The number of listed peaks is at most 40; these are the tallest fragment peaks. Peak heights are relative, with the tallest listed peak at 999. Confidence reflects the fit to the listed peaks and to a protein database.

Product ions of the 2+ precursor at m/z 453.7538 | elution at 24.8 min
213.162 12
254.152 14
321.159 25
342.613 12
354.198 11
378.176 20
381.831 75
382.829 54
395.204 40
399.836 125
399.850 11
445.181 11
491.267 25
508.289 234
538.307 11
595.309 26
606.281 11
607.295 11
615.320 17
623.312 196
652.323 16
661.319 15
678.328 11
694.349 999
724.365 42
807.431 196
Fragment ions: y3+ +GYR (395.204); y4+ +I (508.289); y5+ +D (623.312); y6+ +A (694.349); y7+ +L (807.431); b2+ +VL (213.162); y2-NH3+ (321.159); y3-NH3+ (378.176); y4-NH3+ (491.267); y5-NH3+ (606.281)
Proposed peptide: VLADIGYR
Confidence: very high
Chemical formula: C41H67N11O12
Calculated mass: 905.4971 Da
Intensity explained: 79%
From protein: PiuB-related membrane protein (CCNA_03616, A0A0H3CDU1)
Residues: 348-355
Neutral mass: 905.493 Da
Residues the ladder does not order: G6-R8

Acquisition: The sample was prepared from Caulobacter vibrioides NA1000. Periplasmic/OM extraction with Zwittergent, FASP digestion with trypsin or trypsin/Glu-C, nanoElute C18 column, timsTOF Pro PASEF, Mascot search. Proteins were subjected to digestion with trypsin. Run on timsTOF Pro.